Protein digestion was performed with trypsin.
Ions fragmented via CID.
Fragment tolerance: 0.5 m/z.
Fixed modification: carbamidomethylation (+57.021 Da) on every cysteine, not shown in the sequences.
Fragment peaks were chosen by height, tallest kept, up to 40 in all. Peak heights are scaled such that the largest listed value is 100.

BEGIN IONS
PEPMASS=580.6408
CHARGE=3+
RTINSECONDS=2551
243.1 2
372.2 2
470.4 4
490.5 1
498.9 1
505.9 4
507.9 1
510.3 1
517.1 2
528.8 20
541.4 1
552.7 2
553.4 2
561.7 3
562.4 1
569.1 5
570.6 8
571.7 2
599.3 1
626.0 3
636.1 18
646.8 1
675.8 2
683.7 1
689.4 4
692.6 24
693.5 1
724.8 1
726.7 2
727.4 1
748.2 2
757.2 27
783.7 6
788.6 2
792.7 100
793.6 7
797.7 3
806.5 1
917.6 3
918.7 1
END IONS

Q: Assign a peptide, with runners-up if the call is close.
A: GVAELMEAGRHVLTEK (high, 99%)

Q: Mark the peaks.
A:
m/z 505.9: y9^2
m/z 528.8: y14^3
m/z 570.6: y10^2
m/z 626.0: b12^2
m/z 636.1: y11^2
m/z 692.6: y12^2
m/z 757.2: y13^2
m/z 788.6: b15-H2O^2
m/z 792.7: y14^2
m/z 797.7: b15^2

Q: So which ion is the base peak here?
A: m/z 792.7 is identified as y14^2, representing the last 14 residues (AELMEAGRHVLTEK), charge 2+.

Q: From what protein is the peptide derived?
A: Urease subunit gamma (ureA, P75030), residues 52 to 67.